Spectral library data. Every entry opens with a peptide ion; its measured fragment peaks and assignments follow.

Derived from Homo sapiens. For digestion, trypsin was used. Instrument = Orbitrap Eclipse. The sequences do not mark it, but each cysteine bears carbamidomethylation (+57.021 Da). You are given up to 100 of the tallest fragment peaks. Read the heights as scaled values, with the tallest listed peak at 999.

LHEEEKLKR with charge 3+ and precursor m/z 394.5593
m/z 86.096 (324) imm. L/I
m/z 102.054 (150) imm. E
m/z 107.240 (38)
m/z 110.071 (999) imm. H
m/z 120.080 (191)
m/z 122.071 (148)
m/z 127.086 (73)
m/z 129.101 (132)
m/z 130.086 (60)
m/z 136.075 (124)
m/z 142.122 (49)
m/z 143.117 (69)
m/z 147.112 (87)
m/z 150.065 (91)
m/z 151.311 (51)
m/z 155.081 (115)
m/z 158.092 (56) y1-NH3
m/z 166.060 (349)
m/z 167.092 (318)
m/z 175.118 (266) y1
m/z 178.060 (241)
m/z 178.133 (92)
m/z 181.507 (489)
m/z 182.533 (44)
m/z 183.148 (186)
m/z 187.144 (124)
m/z 195.087 (635)
m/z 197.127 (72)
m/z 199.180 (49)
m/z 203.102 (57)
m/z 205.095 (49)
m/z 215.139 (69)
m/z 223.155 (240) a2
m/z 232.110 (110)
m/z 234.123 (188)
m/z 237.163 (320)
m/z 251.150 (768) b2
m/z 267.104 (45)
m/z 274.187 (94)
m/z 285.671 (54)
m/z 286.141 (271)
m/z 290.161 (95)
m/z 294.676 (152)
m/z 298.097 (82)
m/z 302.150 (55)
m/z 303.213 (91) y2
m/z 324.201 (45)
m/z 331.197 (74)
m/z 342.157 (139)
m/z 345.225 (126)
m/z 350.191 (57)
m/z 350.861 (260)
m/z 352.200 (124) a3
m/z 356.538 (52)
m/z 356.866 (190) y8^3
m/z 364.138 (73)
m/z 364.235 (155)
m/z 375.189 (56)
m/z 380.195 (54) b3
m/z 391.211 (160)
m/z 399.177 (209)
m/z 409.726 (70)
m/z 416.300 (102) y3
m/z 419.720 (159)
m/z 434.218 (671)
m/z 447.271 (79)
m/z 456.301 (54)
m/z 460.251 (102)
m/z 461.743 (67)
m/z 465.280 (97)
m/z 466.270 (97) y7^2
m/z 466.756 (54)
m/z 473.319 (505)
m/z 493.258 (53)
m/z 534.796 (59) y8^2
m/z 552.289 (62)
m/z 554.253 (94)
m/z 570.334 (59)
m/z 571.277 (781)
m/z 574.277 (71)
m/z 587.358 (145)
m/z 588.345 (416)
m/z 629.662 (52)
m/z 674.370 (70)
m/z 684.361 (174)
m/z 689.358 (63)
m/z 699.374 (79)
m/z 717.389 (218)
m/z 781.413 (75)
m/z 800.417 (71)
m/z 817.445 (94)
m/z 818.440 (224)
m/z 819.428 (75)
m/z 838.436 (50)
m/z 839.440 (52)
m/z 931.520 (52) y7
ID confidence: almost certain

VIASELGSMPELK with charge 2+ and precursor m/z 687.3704
m/z 107.977 (32)
m/z 120.081 (62)
m/z 136.075 (49)
m/z 147.113 (37) y1
m/z 172.505 (29)
m/z 175.119 (36)
m/z 181.483 (376)
m/z 185.164 (482) a2
m/z 213.159 (364) b2
m/z 242.306 (35)
m/z 247.441 (34)
m/z 255.109 (211)
m/z 260.197 (66) y2
m/z 263.141 (35)
m/z 270.109 (48) int. ASE-H2O
m/z 273.120 (151)
m/z 284.196 (85) b3
m/z 288.118 (45) int. ASE
m/z 295.487 (32)
m/z 302.150 (999)
m/z 368.194 (143)
m/z 373.062 (42)
m/z 415.234 (82)
m/z 430.195 (36)
m/z 486.292 (330) y4
m/z 617.335 (43) y5
m/z 697.398 (172)
m/z 704.365 (84) y6
m/z 732.340 (126)
m/z 761.386 (395) y7
m/z 796.467 (52)
m/z 835.475 (39)
m/z 874.474 (204) y8
m/z 943.538 (76)
m/z 964.510 (79)
m/z 1003.526 (80)
m/z 1004.517 (50)
m/z 1090.547 (271) y10
m/z 1143.590 (52)
m/z 1161.583 (590) y11
m/z 1162.320 (46)
ID confidence: almost certain

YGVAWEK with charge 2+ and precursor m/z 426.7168
m/z 84.081 (51) imm. K-NH3
m/z 86.096 (490)
m/z 110.071 (175)
m/z 110.249 (28)
m/z 113.060 (43)
m/z 119.049 (34)
m/z 120.080 (55)
m/z 121.797 (31)
m/z 129.054 (48)
m/z 129.102 (189) y1-H2O
m/z 130.064 (28)
m/z 130.086 (91) y1-NH3
m/z 131.070 (274)
m/z 136.075 (999) imm. Y
m/z 143.117 (27)
m/z 147.044 (31)
m/z 147.112 (227) y1
m/z 148.075 (41)
m/z 149.080 (77)
m/z 155.157 (26)
m/z 157.097 (26)
m/z 159.092 (87) imm. W
m/z 172.108 (59)
m/z 173.128 (230)
m/z 175.118 (94)
m/z 181.512 (70)
m/z 183.113 (53)
m/z 187.096 (64)
m/z 193.097 (71) a2
m/z 199.179 (40)
m/z 200.139 (62)
m/z 201.123 (107)
m/z 205.106 (35)
m/z 218.150 (219)
m/z 221.092 (157) b2
m/z 223.116 (33)
m/z 223.154 (51)
m/z 225.672 (25)
m/z 228.133 (46) int. GVA
m/z 229.117 (31)
m/z 235.119 (37)
m/z 240.132 (31)
m/z 244.130 (36)
m/z 249.159 (62)
m/z 258.120 (64)
m/z 258.145 (111) y2-H2O
m/z 261.130 (34)
m/z 268.164 (33)
m/z 272.124 (154)
m/z 276.155 (123) y2
m/z 282.150 (103)
m/z 286.140 (40)
m/z 306.121 (115)
m/z 314.171 (27)
m/z 316.129 (46)
m/z 317.218 (144)
m/z 324.130 (283)
m/z 337.186 (30)
m/z 343.159 (61)
m/z 355.198 (31)
m/z 392.195 (43)
m/z 413.219 (29)
m/z 421.260 (33)
m/z 432.247 (49)
m/z 462.233 (134) y3
m/z 472.326 (29)
m/z 478.205 (121)
m/z 489.267 (580)
m/z 508.290 (82)
m/z 515.262 (39) y4-H2O
m/z 533.272 (269) y4
m/z 540.347 (47)
m/z 543.257 (41)
m/z 563.290 (54)
m/z 591.291 (140)
m/z 600.384 (43)
m/z 601.385 (74)
m/z 602.352 (129)
m/z 623.316 (238)
m/z 632.336 (115) y5
m/z 650.333 (51)
m/z 660.312 (203)
m/z 678.321 (196)
m/z 679.315 (32)
m/z 689.366 (575) y6
m/z 696.950 (34)
m/z 714.465 (48)
m/z 738.344 (275)
m/z 825.409 (33)
ID confidence: almost certain